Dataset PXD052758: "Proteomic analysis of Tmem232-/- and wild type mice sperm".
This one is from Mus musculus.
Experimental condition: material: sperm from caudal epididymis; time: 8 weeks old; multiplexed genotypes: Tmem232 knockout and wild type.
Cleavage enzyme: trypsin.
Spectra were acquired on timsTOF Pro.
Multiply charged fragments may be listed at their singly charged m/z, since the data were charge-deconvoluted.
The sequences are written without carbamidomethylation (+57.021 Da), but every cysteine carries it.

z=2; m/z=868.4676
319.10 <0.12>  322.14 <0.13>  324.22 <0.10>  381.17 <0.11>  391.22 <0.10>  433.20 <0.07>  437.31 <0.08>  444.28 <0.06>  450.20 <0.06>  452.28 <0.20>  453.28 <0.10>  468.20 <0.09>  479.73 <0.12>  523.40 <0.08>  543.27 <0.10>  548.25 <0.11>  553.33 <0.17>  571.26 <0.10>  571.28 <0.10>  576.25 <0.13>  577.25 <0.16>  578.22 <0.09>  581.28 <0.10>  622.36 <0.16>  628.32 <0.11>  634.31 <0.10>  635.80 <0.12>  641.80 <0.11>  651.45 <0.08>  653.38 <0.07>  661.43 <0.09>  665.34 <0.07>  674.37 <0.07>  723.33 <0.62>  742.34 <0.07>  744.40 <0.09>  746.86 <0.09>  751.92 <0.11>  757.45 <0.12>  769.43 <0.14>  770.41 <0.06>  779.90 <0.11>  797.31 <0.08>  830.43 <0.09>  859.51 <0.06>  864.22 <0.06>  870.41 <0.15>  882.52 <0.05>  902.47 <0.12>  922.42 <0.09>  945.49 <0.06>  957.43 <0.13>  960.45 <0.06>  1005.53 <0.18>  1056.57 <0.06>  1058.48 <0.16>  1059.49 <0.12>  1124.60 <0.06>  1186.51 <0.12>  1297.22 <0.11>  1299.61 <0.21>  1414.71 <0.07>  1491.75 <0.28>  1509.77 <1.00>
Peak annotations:
y4 450.20
y7 723.33
y8 870.41
y9 957.43
y10 1058.48
y11 1186.51
y12 1299.61
y14 1509.77
b3 324.22
b4 437.31
y12-NH3++ 641.80
y14-H2O 1491.75
y14-NH3++ 746.86
b6-NH3 661.43
internal-SFS 322.14
internal-PLLQ 452.28
internal-PLLQT 553.33
Best hit: LLPLLQTSFSSVN[Deamidated]MGK, probability 90%
Elemental formula: C78H130N18O24S
Calculated mass: 1734.9226 Da
Mass error: -1.1 ppm
Matched intensity: 45%
Bond coverage: 9 of 15
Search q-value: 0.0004
Measured neutral mass: 1734.921 Da